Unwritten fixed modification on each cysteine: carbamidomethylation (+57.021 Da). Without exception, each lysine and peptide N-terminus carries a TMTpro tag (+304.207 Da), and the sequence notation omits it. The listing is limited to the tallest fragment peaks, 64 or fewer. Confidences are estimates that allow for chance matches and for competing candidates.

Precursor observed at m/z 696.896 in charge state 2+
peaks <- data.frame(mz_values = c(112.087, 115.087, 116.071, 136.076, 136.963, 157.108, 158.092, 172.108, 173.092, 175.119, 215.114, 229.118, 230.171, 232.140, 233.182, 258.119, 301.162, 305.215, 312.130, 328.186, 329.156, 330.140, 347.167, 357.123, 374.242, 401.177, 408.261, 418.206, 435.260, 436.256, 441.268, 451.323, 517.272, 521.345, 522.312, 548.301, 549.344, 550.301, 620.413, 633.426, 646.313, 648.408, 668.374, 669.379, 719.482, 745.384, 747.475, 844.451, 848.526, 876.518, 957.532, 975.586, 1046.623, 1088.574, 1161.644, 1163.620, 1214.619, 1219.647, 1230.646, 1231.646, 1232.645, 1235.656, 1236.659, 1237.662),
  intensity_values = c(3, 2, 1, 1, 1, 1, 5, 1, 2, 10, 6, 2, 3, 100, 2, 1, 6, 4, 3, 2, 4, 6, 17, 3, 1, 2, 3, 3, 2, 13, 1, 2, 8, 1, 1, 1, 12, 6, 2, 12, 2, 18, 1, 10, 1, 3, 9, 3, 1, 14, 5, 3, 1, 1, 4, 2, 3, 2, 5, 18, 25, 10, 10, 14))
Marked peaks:
232.140: y2
648.408: b3
347.167: y3
876.518: b5
436.256: b1
549.344: b2
175.119: y1
747.475: b4
517.272: y5
330.140: y3-17
215.114: y2-17
158.092: y1-17
957.532: y9
1161.644: b8
329.156: y3-18
305.215: whole tag
408.261: a1
975.586: b6
844.451: y8
745.384: y7
112.087: immonium R-17
418.206: y4
401.177: y4-17
620.413: a3
229.118: int VE
328.186: int VVE
646.313: y6
521.345: a2
1046.623: b7
157.108: y1-18
848.526: a5
441.268: int LVVE
719.482: a4
Best candidate: MLVVEVAN[+0.9840]GR
Certainty: 0.99
Modifications: deamidation on N8; Protein's organism: Homo sapiens; Measured neutral mass: 1391.777 Da

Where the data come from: The biological source of the sample is Homo sapiens. Protein cleavage by trypsin. Ion dissociation was performed by HCD.